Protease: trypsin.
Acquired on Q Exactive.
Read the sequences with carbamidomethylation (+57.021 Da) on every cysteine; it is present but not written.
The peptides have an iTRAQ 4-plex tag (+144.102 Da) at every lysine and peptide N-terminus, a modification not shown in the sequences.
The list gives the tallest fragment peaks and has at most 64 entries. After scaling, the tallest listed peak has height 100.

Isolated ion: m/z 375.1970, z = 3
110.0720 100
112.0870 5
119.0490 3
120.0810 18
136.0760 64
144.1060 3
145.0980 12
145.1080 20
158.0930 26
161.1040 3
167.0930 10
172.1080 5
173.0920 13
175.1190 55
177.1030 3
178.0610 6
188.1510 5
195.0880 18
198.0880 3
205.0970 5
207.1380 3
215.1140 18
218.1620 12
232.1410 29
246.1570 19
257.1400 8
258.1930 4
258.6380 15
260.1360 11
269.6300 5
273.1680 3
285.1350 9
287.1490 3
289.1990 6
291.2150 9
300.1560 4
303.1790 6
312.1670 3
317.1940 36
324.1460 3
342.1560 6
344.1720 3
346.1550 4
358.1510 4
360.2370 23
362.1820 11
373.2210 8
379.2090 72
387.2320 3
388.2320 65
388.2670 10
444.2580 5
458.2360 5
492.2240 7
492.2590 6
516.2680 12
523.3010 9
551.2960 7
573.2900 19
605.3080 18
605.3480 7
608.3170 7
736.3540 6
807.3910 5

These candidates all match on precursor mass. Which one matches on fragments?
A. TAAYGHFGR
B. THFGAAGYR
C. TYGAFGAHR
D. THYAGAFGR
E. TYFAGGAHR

A, namely TAAYGHFGR. In terms of matched b and y ions, the counts are 14 for A, 2 for B, 2 for C, 4 for D and 2 for E.

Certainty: high, 99%
Labelled peaks:
imm H 110.0720
imm R-NH3 112.0870
imm F 120.0810
imm Y 136.0760
intact tag 145.1080
y1-NH3 158.0930
int. GH-CO 167.0930
y1 175.1190
int. FG-CO 177.1030
int. GH 195.0880
int. FG 205.0970
y2-NH3 215.1140
a1 218.1620
y2 232.1410
b1 246.1570
int. HF-CO 257.1400
y4(2+) 258.6380
int. HF 285.1350
y5(2+) 287.1490
a2 289.1990
b2 317.1940
int. GHF 342.1560
int. YGH 358.1510
a3 360.2370
y3-NH3 362.1820
y3 379.2090
b3 388.2320
y4 516.2680
a4 523.3010
b4 551.2960
y5 573.2900
b5 608.3170
y6 736.3540
y7 807.3910